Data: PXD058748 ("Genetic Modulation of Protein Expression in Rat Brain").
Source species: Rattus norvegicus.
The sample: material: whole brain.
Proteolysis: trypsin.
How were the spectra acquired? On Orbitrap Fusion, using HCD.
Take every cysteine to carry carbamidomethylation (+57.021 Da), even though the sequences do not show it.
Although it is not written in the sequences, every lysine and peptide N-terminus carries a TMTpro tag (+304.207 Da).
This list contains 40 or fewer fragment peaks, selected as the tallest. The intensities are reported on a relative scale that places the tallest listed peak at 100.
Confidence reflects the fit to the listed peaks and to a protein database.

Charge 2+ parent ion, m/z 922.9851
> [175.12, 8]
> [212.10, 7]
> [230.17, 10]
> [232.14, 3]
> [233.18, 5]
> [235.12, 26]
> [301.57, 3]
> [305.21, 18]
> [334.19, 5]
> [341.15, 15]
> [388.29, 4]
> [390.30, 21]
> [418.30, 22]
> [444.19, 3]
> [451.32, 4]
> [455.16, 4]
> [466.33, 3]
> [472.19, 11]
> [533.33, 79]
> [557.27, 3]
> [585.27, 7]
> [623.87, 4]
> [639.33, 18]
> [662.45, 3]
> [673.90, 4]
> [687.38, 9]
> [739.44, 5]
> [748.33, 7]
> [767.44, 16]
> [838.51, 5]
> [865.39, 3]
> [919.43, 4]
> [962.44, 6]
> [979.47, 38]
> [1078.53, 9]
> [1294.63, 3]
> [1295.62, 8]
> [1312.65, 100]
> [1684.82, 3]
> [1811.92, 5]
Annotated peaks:
ion	m/z
y1 +R	175.12
y2 +G	232.14
y5 +MLY	639.33
y8 +PNE	979.47
y9 +V	1078.53
y11 +PH	1312.65
b1 +I	418.30
b2 +D	533.33
b4 +PH	767.44
y7-NH3	865.39
y8-NH3	962.44
y11-H2O	1294.63
y11-NH3	1295.62
a1	390.30
a4	739.44
internal PN	212.10
internal PH	235.12
internal PHV	334.19
internal PNE	341.15
internal PNEM	472.19
internal PNEML	585.27
internal PNEMLY	748.33
cleaved tag	305.21
Peptide matches: {"IDPHVPNEMLYGR": 0.99}
PTMs: only the fixed ones; Molecular formula: C76[13C]7H130N20[15N]2O23S; Explained intensity: 85%; Backbone bonds with an ion: 7 of 12; From protein: Glutathione S-transferase LANCL1 (Lancl1, Q9QX69); Protein's organism: Rattus norvegicus; Observed mass: 1843.956 Da